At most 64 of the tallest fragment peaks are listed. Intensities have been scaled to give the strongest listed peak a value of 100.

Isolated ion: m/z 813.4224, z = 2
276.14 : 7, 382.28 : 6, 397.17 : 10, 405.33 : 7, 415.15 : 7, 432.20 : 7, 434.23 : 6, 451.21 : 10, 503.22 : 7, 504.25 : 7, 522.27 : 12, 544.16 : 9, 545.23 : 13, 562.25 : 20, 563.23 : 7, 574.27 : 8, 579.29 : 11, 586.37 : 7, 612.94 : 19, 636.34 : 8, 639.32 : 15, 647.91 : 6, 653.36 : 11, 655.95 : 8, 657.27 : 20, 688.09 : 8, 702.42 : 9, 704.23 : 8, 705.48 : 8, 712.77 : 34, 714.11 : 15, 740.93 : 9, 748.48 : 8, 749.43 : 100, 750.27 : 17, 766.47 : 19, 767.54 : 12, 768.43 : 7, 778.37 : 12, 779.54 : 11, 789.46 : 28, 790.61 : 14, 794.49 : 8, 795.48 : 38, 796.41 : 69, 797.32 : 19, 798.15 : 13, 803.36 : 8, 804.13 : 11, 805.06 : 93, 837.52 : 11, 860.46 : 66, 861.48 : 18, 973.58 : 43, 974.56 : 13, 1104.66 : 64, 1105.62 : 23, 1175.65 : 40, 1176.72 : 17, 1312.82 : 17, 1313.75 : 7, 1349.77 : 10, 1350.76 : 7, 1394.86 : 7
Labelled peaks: 432.20 [y4+], 503.22 [y5+ +A], 574.27 [y6+ +A], 702.42 [y7+ +Q], 789.46 [y8+ +S], 860.46 [y9+ +A], 973.58 [y10+ +I], 1104.66 [y11+ +M], 1175.65 [y12+ +A], 1312.82 [y13+ +H], 714.11 [y14++ +N], 451.21 [b4+], 522.27 [b5+ +A], 653.36 [b6+ +M], 766.47 [b7+ +I], 837.52 [b8+ +A], 1394.86 [b14+], 647.91 [y13-H2O++], 434.23 [b4-NH3+], 504.25 [b5-H2O+], 636.34 [b6-NH3+], 748.48 [b7-H2O+], 749.43 [b7-NH3+ or y15++], 767.54 [b7+ isotope], 790.61 [y8+ isotope], 861.48 [y9+ isotope], 974.56 [y10+ isotope], 1176.72 [y12+ isotope], 1313.75 [y13+ isotope]
Best hit: KANHAMIASQAAAEGR (90%)
Mods: none
Molecular formula: C66H112N24O22S
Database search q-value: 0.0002
Neutral mass: 1624.830 Da
Order not shown by the fragments: K1-A2, A13-E14, G15-R16

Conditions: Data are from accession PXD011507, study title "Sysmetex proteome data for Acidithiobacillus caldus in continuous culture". The sample was obtained from Acidithiobacillus caldus. Recorded for this sample: strain: DSM 8584; genome: GCF_000175575.2; setting: axenic continuous culture, 38 °C; medium: Mackintosh basal salt medium with 5 mM potassium tetrathionate, pH 2.0. Proteolysis: trypsin. The measurements used LTQ Orbitrap Elite as the mass spectrometer and CID for fragmentation. MS2 resolution: low (0.5 m/z tolerance).